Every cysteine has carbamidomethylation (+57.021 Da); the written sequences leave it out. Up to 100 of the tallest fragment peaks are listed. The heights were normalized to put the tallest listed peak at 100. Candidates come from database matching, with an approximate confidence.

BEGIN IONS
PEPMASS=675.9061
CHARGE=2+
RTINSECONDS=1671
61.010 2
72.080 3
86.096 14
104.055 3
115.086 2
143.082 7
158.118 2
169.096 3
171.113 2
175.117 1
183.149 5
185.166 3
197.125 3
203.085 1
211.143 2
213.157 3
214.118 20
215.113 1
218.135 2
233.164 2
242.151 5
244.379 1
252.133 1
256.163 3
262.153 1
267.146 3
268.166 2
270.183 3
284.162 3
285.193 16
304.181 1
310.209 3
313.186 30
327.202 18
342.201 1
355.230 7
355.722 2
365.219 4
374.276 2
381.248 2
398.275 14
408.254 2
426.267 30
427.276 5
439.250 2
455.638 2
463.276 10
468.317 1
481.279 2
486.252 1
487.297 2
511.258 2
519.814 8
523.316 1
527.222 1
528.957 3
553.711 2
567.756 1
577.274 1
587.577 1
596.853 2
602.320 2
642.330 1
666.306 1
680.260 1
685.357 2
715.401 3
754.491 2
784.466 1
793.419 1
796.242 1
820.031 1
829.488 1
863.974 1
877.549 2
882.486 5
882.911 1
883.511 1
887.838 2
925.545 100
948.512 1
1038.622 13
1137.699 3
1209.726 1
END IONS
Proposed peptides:
1. AAAVLPILDLAQR (0.99)
Molecular formula: C61H107N17O17
Theoretical neutral mass: 1349.8031 Da
Mass error: -4.0 ppm
Explained intensity: 72%
Measured neutral mass: 1349.798 Da
Order taken from the database: L10-Q12
Interpreted peaks: {"175.12": "y(1)", "487.30": "y(4)", "602.32": "y(5)", "715.40": "y(6)", "925.55": "y(8)", "463.28": "y(8)++", "1038.62": "y(9)", "519.81": "y(9)++", "1137.70": "y(10)", "143.08": "b(2)", "214.12": "b(3)", "313.19": "b(4)", "426.27": "b(5)", "523.32": "b(6)", "408.25": "b(5)-H2O", "115.09": "a(2)", "285.19": "a(4)", "398.28": "a(5)", "171.11": "internal AV", "183.15": "internal LP-CO", "185.17": "internal VL-CO", "211.14": "internal LP", "213.16": "internal VL", "310.21": "internal VLP", "342.20": "internal ILD", "355.23": "internal AAVL", "381.25": "internal AVLP", "439.25": "internal PILD", "72.08": "imm V", "86.10": "imm L/I"}

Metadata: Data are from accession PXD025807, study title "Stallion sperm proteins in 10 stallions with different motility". Taxon: Equus caballus. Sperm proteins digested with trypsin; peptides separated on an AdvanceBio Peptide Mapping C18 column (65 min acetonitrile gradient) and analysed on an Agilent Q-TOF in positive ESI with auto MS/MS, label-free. Sample details: material: spermatozoa; method: reversed-phase UHPLC, positive ESI, Q-TOF, auto MS/MS, label-free. The sample was digested using trypsin. Precursor fragmentation: CID.